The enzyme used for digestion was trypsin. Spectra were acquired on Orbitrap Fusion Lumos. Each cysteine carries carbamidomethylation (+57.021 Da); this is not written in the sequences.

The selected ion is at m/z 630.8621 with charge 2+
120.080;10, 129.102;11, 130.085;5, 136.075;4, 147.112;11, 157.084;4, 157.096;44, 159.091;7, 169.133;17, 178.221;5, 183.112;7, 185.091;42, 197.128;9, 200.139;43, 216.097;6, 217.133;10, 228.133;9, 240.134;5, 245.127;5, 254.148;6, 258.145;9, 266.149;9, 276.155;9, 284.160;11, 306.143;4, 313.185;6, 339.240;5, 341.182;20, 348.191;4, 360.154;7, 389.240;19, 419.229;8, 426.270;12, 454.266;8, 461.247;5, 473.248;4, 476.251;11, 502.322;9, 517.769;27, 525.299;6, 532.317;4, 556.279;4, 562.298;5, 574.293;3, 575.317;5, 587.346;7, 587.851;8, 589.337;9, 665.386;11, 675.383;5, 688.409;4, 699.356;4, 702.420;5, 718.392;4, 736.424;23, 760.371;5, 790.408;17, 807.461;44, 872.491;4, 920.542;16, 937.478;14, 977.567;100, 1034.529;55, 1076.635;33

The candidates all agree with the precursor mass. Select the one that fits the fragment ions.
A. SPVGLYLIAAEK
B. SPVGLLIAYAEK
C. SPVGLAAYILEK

Candidate C. Matched fragment ions of the b and y series: 11 for A, 11 for B and 17 for C.

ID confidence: very high
Annotated peaks:
y1-H2O 129.102
y1-NH3 130.085
imm Y 136.075
y1 147.112
a2 157.096
internal PV-CO 169.133
b2 185.091
internal PV 197.128
internal PVG 254.148
y2-H2O 258.145
b3-H2O 266.149
y2 276.155
b3 284.160
internal AAY 306.143
a4 313.185
b4 341.182
internal AYI 348.191
y3 389.240
internal LAAY 419.229
a5 426.270
b5 454.266
y4 502.322
b6 525.299
y11^2 587.346
y11^2 M+1 587.851
y5 665.386
y6 736.424
y7 807.461
b9 872.491
y8 920.542
y9 977.567
y10 1076.635